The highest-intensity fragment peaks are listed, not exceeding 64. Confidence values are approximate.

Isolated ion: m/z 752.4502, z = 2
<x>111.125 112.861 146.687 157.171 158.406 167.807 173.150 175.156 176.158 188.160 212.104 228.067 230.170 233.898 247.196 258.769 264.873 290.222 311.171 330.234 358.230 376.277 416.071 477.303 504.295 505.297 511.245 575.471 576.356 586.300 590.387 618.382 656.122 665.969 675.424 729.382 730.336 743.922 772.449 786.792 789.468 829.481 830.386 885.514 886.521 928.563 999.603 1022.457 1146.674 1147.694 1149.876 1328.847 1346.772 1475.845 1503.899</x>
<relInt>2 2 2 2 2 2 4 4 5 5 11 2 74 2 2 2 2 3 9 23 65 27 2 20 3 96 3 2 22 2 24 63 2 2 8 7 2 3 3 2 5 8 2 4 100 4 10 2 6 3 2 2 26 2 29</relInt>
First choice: [TMT6plex]-QFIPNVAEK[TMT6plex] (prob. 99%)
Monoisotopic mass: 1502.8863 Da
Precursor error: -0.3 ppm
Explained intensity: 83%
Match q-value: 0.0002
Organism: Mus musculus
Assigned peaks: y6 886.521; b2 505.297; cleaved tag 230.170; b1 358.230; b3 618.382; precursor 1503.899; y1 376.277; a3 590.387; a1 330.234; y3 576.356; a2 477.303; internal-PN 212.104; y7 999.603; internal-PNV 311.171; y4 675.424; b5 829.481; y8 1146.674; y5 789.468; y5-NH3 772.449

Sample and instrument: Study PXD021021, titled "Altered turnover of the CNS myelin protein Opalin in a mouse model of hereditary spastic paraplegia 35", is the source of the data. Biological source: Mus musculus. Recorded for this sample: material: brain myelin; mixed conditions: wild type and FA2H knockout at 6, 13 and 17 months. Digestion of the proteins employed trypsin. Recorded on LTQ Orbitrap Velos. These are deconvoluted peaks, so an ion of higher charge, the precursor included, can appear at its 1+ m/z.